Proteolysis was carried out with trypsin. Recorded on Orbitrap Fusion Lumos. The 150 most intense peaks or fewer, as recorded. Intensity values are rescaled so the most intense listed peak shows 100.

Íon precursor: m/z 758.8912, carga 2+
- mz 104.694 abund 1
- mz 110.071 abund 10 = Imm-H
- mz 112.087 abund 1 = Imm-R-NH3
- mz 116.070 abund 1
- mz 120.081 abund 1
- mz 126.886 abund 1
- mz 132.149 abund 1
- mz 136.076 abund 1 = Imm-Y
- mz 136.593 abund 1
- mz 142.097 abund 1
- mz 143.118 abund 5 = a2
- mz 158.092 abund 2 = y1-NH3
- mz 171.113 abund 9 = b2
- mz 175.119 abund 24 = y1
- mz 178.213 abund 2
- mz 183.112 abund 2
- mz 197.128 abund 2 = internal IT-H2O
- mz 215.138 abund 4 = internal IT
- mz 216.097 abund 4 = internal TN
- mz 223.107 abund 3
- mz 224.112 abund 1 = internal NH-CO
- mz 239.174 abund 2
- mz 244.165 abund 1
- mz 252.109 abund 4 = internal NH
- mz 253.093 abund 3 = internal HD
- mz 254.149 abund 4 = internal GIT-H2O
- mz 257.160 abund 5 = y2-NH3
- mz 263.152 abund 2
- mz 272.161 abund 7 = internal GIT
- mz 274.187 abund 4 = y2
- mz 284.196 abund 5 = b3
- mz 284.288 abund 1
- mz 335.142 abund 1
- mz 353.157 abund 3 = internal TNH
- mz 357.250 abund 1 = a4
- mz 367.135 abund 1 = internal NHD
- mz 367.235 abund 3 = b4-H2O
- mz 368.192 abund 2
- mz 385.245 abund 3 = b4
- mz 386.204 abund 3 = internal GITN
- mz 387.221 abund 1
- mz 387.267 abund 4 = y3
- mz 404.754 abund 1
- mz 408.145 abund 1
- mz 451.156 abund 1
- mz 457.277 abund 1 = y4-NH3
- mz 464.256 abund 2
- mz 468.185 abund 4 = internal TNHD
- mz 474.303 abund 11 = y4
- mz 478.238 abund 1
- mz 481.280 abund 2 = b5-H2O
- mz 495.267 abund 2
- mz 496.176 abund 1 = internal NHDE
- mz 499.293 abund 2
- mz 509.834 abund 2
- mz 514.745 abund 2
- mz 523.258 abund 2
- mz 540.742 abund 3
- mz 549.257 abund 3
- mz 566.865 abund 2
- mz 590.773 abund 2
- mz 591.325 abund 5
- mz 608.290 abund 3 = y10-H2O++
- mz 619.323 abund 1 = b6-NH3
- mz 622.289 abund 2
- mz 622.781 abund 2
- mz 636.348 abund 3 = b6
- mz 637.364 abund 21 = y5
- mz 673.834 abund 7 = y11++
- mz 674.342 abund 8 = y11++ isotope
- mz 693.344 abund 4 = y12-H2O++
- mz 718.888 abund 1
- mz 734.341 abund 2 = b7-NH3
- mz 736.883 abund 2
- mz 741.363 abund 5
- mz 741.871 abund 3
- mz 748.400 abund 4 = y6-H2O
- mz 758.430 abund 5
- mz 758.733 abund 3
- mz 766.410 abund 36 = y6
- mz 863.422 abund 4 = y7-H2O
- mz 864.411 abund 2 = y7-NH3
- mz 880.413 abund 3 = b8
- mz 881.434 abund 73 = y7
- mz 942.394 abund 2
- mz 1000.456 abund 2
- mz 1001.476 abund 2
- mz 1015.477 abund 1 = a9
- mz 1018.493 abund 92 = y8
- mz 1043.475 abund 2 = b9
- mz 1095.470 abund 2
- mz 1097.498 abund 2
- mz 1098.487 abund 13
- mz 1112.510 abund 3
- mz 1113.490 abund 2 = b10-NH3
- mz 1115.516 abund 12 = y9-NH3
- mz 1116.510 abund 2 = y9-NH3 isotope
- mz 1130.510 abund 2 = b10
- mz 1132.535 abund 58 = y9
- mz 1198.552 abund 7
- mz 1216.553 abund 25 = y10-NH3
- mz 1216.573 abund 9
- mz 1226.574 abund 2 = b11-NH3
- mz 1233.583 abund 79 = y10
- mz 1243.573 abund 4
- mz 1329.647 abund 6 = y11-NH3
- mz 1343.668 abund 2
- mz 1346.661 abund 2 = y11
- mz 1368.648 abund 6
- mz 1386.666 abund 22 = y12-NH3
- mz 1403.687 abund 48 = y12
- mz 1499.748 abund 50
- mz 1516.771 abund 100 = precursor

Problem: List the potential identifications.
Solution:
1) IGITNHDEYSLVR	very strong

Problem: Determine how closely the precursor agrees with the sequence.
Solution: -0.2 ppm, based on a calculated m/z of 758.8914.

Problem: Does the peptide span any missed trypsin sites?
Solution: No missed sites.

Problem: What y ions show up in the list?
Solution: y1, y2, y3, y4, y5, y6, y7, y8, y9, y10, y11 and y12.

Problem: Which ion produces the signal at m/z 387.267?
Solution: The annotation at m/z 387.267 is y3, which stands for the last 3 residues (LVR), charge 1+.